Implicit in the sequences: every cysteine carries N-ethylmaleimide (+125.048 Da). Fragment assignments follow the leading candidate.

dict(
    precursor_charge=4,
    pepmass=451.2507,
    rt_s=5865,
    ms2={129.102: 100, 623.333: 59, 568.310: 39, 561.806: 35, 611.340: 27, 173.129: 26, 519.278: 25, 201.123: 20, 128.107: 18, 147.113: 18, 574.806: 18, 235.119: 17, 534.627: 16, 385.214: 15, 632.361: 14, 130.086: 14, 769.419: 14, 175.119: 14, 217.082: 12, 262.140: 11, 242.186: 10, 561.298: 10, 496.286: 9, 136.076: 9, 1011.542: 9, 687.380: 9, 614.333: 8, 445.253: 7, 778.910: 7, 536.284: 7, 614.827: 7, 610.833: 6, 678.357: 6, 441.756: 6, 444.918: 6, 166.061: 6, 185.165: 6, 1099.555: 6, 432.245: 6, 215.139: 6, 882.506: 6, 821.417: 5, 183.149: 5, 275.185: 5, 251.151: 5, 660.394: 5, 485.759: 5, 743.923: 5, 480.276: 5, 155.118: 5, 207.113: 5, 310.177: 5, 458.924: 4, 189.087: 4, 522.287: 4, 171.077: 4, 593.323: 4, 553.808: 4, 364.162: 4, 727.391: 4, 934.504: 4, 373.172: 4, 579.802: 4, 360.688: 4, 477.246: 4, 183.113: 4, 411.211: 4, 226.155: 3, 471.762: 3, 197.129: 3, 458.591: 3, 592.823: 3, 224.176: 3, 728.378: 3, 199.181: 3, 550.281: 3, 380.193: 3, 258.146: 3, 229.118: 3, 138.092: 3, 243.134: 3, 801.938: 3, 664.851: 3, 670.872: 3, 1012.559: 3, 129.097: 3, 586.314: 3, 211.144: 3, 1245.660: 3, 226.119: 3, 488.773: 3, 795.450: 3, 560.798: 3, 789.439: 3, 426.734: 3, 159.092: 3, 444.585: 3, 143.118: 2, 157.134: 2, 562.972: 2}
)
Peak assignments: y1-18 = 129.102, y1-17 = 130.086, y1 = 147.113, a2 = 173.129, b2-18 = 183.113, TD-28 internal = 189.087, b2 = 201.123, EI-28 internal = 215.139, TD internal = 217.082, KP internal = 226.155, DL internal = 229.118, PH internal = 235.119, LK internal = 242.186, EI internal = 243.134, IH internal = 251.151, ISG internal = 258.146, y2 = 262.140, PHE internal = 364.162, SGLD internal = 373.172, HEI internal = 380.193, y7^2 = 385.214, y4 = 432.245, y8^2 = 441.756, y12^3 = 458.591, y12^3 M+1 = 458.924, PHEI internal = 477.246, y13^3 = 496.286, y5 = 519.278, y14^3 = 534.627, y15^3 = 568.310, y10^2 = 574.806, y11-18^2 = 614.333, y11^2 = 623.333, y6 = 632.361, y12^2 = 687.380, PHEIHI internal = 727.391, y13^2 = 743.923, y7 = 769.419, y8 = 882.506, y9 = 1011.542, y11 = 1245.660
Plausible peptides:
  VTDLKPHEIHISGLDK (99%)
PTMs: none
Elemental formula: C80H132N22O25
Share of listed intensity explained: 62%
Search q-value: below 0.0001
Taxon: Drosophila melanogaster
Observed mass: 1800.974 Da

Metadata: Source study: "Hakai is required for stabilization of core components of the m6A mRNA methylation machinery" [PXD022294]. This one is from Drosophila melanogaster. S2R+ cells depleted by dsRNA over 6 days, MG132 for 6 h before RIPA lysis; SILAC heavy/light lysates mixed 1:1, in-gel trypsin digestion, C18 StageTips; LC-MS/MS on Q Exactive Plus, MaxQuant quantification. Conditions of this sample: strain: S2R+; material: cells; genotype: control knockdown (lacZ dsRNA). The proteins were cleaved with trypsin. Instrument and fragmentation method: Q Exactive Plus, HCD.